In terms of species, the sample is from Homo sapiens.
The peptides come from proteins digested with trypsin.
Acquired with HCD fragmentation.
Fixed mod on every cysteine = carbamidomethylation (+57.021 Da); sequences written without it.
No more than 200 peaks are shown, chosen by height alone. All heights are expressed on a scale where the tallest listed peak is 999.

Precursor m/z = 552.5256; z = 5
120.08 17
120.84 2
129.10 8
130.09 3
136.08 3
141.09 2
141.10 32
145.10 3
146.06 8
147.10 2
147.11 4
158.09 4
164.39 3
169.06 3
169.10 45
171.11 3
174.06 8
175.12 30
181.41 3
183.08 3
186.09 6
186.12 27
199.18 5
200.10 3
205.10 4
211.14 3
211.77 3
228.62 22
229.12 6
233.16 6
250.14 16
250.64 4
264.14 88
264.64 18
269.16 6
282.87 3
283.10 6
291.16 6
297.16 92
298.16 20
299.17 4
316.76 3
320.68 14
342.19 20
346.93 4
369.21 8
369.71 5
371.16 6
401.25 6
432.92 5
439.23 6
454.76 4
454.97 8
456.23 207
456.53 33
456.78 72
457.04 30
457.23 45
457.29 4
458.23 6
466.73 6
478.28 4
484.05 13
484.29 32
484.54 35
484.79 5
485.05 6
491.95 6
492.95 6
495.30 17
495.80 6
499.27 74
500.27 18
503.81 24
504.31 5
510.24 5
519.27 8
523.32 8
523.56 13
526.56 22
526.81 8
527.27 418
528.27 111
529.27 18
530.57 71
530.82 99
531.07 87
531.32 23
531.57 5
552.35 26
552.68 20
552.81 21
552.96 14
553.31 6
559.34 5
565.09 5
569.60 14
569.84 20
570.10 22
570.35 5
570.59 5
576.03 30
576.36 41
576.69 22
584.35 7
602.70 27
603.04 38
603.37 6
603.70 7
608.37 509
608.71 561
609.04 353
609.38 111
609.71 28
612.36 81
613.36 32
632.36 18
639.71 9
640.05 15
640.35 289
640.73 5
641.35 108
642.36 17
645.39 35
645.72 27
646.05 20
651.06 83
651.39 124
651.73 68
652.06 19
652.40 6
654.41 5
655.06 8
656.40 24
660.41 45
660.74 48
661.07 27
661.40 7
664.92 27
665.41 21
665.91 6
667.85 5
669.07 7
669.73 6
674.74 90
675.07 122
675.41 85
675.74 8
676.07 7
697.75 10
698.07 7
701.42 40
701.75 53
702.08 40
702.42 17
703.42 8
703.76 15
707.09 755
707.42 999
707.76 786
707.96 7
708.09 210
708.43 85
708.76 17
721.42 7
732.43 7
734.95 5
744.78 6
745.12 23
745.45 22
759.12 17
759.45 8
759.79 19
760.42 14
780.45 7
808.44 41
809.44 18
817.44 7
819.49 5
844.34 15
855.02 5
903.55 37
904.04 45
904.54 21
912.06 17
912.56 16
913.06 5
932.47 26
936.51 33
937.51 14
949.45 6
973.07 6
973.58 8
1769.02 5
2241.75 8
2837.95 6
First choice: RGQNALPAQPAGLRPPKPPRPASLLR, 90%
Molecular formula: C122H208N42O31
Calculated mass: 2757.5991 Da
Cleavages seen: 12 of 25
Protein: DnaJ homolog subfamily B member 6 (DNAJB6, O75190)
Location: 245-270
Order taken from the database: R1-Q3, A11-R14, P15-K17, P18-R20, P21-L25
Identified fragments: y1 175.12, y6 656.40, y9 2+ 503.81, y12 2+ 664.92, y16 3+ 576.03, y17 2+ 912.06, y17 3+ 608.37, y18 3+ 651.06, y19 3+ 674.74, y20 3+ 707.09, y21 3+ 744.78, b3 342.19, b4 456.23, b4 2+ 228.62, b5 527.27, b5 2+ 264.14, b6 640.35, b6 2+ 320.68, b7 2+ 369.21, b8 808.44, b9 936.51, y1-NH3 158.09, y9-NH3 2+ 495.30, y15-NH3 2+ 819.49, y16-NH3 2+ 855.02, y17-NH3 2+ 903.55, b5-NH3 510.24, a5 499.27, a6 612.36, a8 780.45, int(PA-CO) 141.10, int(PA) 169.10, int(GL) 171.11, int(GQ) 186.09, int(AQ) 200.10, int(LP) 211.14, int(PAQ) 297.16, int(PKPPR) 576.36, b4 2+ 13C 229.12, b5 2+ 13C 264.64, int(PAQ) 13C 298.16, b7 2+ 13C 369.71, y9-NH3 2+ 13C 495.80, a5 13C 500.27, y9 2+ 13C 504.31, b5 13C 528.27, b5 13C2 529.27, y17 3+ 13C 608.71, y17 3+ 13C2 609.04, y17 3+ 13C3 609.38, a6 13C 613.36, b6 13C 641.35, b6 13C2 642.36, y18 3+ 13C 651.39, y18 3+ 13C2 651.73, y18 3+ 13C3 652.06, y19 3+ 13C 675.07, y19 3+ 13C2 675.41, y19 3+ 13C3 675.74, y20 3+ 13C 707.42, y20 3+ 13C2 707.76, y20 3+ 13C3 708.09, b8 13C 809.44, y17-NH3 2+ 13C 904.04, y17-NH3 2+ 13C2 904.54, y17 2+ 13C 912.56, y17 2+ 13C2 913.06, b9 13C 937.51